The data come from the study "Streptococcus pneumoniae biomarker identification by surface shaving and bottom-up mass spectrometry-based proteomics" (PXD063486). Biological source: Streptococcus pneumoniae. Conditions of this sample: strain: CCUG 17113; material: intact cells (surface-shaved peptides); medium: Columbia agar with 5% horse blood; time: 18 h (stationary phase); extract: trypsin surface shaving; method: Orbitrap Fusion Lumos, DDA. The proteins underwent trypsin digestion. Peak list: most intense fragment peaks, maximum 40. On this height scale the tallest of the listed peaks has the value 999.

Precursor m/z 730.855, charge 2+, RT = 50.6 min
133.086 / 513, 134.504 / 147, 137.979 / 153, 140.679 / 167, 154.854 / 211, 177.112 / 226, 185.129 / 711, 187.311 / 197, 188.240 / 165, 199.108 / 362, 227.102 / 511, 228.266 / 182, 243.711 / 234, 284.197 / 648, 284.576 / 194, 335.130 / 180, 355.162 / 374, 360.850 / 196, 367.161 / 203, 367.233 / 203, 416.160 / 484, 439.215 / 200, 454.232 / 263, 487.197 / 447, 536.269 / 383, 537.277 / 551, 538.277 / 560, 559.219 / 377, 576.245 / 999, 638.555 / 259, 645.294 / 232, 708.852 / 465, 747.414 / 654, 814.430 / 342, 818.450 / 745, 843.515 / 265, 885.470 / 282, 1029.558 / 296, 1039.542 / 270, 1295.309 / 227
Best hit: IAVLTSGGDAPGM[+15.9949]NAA - 80%
Identified fragments:
| m/z | ion |
|---|---|
| 185.13 | b2 |
| 284.20 | b3 |
| 416.16 | int. PGM[+15.9949]N |
| 487.20 | int. PGM[+15.9949]NA |
| 559.22 | y6-NH3 |
| 576.25 | y6 |
| 814.43 | b9 |
| 885.47 | b10 |
| 1039.54 | b12 |